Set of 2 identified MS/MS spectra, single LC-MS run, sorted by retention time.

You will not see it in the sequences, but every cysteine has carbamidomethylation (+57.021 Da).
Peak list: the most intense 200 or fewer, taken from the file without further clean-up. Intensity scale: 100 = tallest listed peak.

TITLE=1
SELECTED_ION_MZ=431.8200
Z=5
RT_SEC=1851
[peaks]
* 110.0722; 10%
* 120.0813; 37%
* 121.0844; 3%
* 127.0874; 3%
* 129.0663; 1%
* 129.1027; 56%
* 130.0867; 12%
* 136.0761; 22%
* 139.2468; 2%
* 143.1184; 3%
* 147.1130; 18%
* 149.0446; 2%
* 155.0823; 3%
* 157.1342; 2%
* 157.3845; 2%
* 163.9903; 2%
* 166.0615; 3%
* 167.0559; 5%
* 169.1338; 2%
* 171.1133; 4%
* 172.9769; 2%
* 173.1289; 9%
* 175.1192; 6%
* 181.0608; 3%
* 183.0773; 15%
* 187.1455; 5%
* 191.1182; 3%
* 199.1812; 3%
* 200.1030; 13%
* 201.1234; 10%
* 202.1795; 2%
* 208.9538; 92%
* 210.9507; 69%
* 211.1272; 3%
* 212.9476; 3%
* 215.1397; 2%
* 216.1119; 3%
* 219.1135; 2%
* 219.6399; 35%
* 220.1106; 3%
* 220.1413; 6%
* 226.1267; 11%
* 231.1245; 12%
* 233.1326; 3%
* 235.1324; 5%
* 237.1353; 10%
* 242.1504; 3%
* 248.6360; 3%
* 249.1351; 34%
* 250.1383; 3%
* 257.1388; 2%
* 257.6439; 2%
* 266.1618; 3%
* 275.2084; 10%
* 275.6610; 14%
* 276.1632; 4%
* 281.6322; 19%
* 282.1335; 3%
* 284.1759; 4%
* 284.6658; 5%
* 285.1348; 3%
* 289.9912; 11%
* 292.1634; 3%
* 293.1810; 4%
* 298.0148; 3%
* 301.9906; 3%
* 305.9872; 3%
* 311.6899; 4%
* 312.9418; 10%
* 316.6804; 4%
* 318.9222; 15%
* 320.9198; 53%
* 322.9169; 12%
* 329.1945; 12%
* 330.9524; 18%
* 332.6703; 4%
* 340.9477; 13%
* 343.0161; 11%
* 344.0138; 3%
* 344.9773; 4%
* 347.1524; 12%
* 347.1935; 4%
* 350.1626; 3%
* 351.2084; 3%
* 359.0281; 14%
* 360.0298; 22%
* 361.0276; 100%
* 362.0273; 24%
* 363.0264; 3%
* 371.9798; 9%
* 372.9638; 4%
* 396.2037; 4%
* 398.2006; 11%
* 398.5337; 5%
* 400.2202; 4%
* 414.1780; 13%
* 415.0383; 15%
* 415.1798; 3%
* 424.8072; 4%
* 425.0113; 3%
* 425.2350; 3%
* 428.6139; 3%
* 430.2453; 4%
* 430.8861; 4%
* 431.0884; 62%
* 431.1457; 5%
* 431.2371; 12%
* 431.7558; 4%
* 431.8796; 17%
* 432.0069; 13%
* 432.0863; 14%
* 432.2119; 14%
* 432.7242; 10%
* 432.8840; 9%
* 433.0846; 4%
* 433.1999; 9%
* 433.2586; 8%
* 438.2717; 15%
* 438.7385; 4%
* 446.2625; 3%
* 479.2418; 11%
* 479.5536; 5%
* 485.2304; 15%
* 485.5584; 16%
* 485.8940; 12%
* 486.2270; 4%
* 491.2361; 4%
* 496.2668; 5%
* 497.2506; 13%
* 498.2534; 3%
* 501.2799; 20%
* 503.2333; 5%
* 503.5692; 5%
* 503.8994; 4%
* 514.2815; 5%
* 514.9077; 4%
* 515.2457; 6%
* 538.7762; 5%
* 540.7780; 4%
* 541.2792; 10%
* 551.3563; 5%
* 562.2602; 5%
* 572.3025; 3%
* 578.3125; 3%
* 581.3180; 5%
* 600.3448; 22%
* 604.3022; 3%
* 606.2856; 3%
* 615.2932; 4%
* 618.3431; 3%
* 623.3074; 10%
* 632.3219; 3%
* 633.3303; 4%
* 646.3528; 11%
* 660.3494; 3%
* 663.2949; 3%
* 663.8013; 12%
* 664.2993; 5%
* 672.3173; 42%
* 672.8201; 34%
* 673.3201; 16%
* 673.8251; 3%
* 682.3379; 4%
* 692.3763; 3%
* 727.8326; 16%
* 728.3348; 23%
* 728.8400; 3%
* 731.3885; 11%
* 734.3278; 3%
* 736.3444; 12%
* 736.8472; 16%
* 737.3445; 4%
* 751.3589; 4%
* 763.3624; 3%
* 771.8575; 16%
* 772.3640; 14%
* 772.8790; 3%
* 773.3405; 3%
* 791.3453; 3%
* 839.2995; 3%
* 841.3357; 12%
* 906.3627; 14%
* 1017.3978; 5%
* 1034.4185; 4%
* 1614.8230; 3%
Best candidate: KHFTVAQNERFDEDYKK (confidence 99%)
Modified residues: none; Explained intensity: 30%
Explained peaks: immonium H 110.0722 | immonium F 120.0813 | immonium F 13C 121.0844 | y1-H2O 129.1027 | y1-NH3 130.0867 | immonium Y 136.0761 | y1 147.1130 | y3-NH3²⁺ 211.1272 | y3²⁺ 219.6399 | y3²⁺ 13C 220.1413 | b4-H2O²⁺ 248.6360 | b2-NH3 249.1351 | b2-NH3 13C 250.1383 | b4²⁺ 257.6439 | b2 266.1618 | y2 275.2084 | y5-H2O²⁺ 332.6703 | b3-NH3 396.2037 | int(TVAQ) 400.2202 | y3 438.2717 | y11³⁺ 491.2361 | b4-H2O 496.2668 | b4-NH3 497.2506 | b4-NH3 13C 498.2534 | b4 514.2815 | y12³⁺ 514.9077 | y12³⁺ 13C 515.2457 | y9-H2O²⁺ 606.2856 | y9²⁺ 615.2932 | y10-NH3²⁺ 663.8013 | y10-NH3²⁺ 13C 664.2993 | y10²⁺ 672.3173 | y10²⁺ 13C 672.8201 | y10²⁺ 13C2 673.3201 | y10²⁺ 13C3 673.8251 | y5 682.3379 | y11-NH3²⁺ 727.8326 | y11-NH3²⁺ 13C 728.3348 | y11-NH3²⁺ 13C2 728.8400 | y11²⁺ 736.3444 | y11²⁺ 13C 736.8472 | y11²⁺ 13C2 737.3445 | y12²⁺ 771.8575 | y12²⁺ 13C 772.3640

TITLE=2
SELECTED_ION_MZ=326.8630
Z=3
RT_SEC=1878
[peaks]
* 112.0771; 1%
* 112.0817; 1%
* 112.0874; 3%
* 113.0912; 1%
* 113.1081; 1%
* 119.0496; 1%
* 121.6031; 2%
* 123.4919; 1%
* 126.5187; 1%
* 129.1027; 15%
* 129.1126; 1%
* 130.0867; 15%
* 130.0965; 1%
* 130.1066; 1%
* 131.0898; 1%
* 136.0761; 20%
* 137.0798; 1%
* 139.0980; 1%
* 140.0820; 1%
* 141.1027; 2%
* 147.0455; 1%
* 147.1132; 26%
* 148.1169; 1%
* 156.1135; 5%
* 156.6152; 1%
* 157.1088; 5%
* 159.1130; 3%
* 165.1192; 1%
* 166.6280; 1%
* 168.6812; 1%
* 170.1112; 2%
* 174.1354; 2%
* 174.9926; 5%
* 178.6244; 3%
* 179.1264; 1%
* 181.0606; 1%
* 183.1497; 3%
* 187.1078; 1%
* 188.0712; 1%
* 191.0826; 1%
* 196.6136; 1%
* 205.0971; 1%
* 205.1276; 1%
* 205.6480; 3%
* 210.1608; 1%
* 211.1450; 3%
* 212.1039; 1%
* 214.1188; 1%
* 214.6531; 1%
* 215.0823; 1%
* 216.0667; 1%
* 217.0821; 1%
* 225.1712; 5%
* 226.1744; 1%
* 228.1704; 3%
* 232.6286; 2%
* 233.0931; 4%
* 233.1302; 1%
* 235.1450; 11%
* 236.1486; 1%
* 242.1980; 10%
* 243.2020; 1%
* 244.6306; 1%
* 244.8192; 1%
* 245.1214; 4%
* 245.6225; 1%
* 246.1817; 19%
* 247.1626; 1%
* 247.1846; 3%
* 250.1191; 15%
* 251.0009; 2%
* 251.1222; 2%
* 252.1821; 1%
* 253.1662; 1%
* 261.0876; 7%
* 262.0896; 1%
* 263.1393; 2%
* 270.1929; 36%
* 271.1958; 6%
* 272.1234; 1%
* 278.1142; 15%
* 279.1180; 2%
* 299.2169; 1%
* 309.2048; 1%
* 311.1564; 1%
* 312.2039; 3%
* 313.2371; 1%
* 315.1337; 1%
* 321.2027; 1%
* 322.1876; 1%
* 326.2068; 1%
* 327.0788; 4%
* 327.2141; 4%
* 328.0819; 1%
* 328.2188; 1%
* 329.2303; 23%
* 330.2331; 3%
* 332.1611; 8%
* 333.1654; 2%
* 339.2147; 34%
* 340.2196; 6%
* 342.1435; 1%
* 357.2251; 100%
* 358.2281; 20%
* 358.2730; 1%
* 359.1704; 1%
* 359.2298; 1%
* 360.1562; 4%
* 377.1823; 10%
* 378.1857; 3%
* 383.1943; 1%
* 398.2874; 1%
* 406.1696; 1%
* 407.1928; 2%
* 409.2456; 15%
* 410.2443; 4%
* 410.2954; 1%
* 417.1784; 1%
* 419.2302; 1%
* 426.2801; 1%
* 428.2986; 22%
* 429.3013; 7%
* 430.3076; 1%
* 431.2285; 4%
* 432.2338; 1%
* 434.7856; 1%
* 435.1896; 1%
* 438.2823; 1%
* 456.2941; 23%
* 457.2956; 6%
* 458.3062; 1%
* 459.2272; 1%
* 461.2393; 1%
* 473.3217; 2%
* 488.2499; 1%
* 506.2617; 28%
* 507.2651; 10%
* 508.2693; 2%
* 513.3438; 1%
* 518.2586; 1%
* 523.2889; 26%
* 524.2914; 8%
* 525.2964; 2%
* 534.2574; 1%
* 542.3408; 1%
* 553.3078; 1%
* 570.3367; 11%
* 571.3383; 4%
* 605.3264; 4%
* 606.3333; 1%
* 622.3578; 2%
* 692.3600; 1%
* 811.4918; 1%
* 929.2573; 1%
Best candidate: RLSVNYVK (confidence 99%)
Modified residues: none; Explained intensity: 82%
Explained peaks: immonium R-NH3 112.0874 | immonium R-NH3 13C 113.0912 | y1-H2O 129.1027 | a1 129.1126 | y1-NH3 130.0867 | y1-NH3 13C 131.0898 | immonium Y 136.0761 | immonium Y 13C 137.0798 | y1 147.1132 | y1 13C 148.1169 | int(SV-CO) 159.1130 | b3-H2O²⁺ 170.1112 | int(SV) 187.1078 | y3-NH3²⁺ 196.6136 | y3²⁺ 205.1276 | int(VN) 214.1188 | y2-H2O 228.1704 | int(YV-CO) 235.1450 | int(YV-CO) 13C 236.1486 | a2 242.1980 | a2 13C 243.2020 | y2 246.1817 | y2 13C 247.1846 | int(NY-CO) 250.1191 | int(NY-CO) 13C 251.1222 | b2-H2O 252.1821 | b2-NH3 253.1662 | int(YV) 263.1393 | b2 270.1929 | b2 13C 271.1958 | int(NY) 278.1142 | int(NY) 13C 279.1180 | a3 329.2303 | a3 13C 330.2331 | b3-H2O 339.2147 | b3-H2O 13C 340.2196 | b3 357.2251 | b3 13C 358.2281 | b3 13C2 359.2298 | int(VNY) 377.1823 | int(VNY) 13C 378.1857 | y3 409.2456 | a4 428.2986 | a4 13C 429.3013 | a4 13C2 430.3076 | b4-H2O 438.2823 | b4 456.2941 | b4 13C 457.2956 | y4-NH3 506.2617 | y4-NH3 13C 507.2651 | y4-NH3 13C2 508.2693 | y4 523.2889 | y4 13C 524.2914 | y4 13C2 525.2964 | a5 542.3408 | b5-NH3 553.3078 | b5 570.3367 | b5 13C 571.3383 | y5-NH3 605.3264 | y5-NH3 13C 606.3333 | y5 622.3578 | y6-NH3 692.3600

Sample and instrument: The sample material stems from Homo sapiens. Proteolysis: trypsin. Method used for fragmentation: HCD.